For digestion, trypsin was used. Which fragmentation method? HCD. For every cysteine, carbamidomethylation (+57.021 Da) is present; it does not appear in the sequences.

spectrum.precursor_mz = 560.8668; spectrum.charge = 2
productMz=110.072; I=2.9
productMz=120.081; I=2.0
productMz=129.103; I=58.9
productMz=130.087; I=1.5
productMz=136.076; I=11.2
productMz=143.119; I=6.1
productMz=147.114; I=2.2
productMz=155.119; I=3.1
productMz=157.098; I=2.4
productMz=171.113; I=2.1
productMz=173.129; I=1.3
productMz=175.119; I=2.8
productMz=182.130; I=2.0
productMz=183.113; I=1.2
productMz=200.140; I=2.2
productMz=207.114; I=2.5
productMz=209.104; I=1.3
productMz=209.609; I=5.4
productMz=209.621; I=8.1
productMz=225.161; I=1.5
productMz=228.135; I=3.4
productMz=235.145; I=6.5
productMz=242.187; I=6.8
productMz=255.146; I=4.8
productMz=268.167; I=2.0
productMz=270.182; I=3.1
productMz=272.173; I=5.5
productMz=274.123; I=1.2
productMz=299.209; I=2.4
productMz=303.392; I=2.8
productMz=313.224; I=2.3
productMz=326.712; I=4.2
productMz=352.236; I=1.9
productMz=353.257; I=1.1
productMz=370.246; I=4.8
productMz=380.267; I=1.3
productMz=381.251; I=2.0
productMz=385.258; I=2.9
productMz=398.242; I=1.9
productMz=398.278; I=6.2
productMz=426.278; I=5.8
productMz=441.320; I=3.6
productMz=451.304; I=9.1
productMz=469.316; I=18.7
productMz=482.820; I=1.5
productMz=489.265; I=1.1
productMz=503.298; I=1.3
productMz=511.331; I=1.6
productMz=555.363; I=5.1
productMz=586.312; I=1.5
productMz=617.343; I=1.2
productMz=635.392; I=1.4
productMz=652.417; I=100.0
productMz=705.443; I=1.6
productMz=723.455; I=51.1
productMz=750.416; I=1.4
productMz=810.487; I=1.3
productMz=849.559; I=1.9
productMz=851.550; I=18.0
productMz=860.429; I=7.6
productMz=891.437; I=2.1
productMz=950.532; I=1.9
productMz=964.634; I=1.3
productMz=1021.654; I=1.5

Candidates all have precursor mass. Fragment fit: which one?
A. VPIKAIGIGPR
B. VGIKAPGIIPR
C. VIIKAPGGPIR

B, VGIKAPGIIPR.

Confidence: near certain, 99%
Assigned peaks:
129.10,a2+
143.12,internal GI-CO
157.10,b2+
171.11,internal GI
175.12,y1+
200.14,internal KA
242.19,a3+
255.15,y2-NH3+
268.17,internal PGI
270.18,b3+
272.17,y2+
299.21,internal GIK
313.22,internal IKA
326.71,y6++
370.25,internal GIKA
380.27,b4-H2O+
381.25,b4-NH3+
385.26,y3+
398.28,b4+
426.28,y8++
441.32,a5+
451.30,b5-H2O+
469.32,b5+
482.82,y9++
511.33,y10++
555.36,y5+
635.39,y6-NH3+
652.42,y6+
723.46,y7+
849.56,b9+
851.55,y8+
964.63,y9+
1021.65,y10+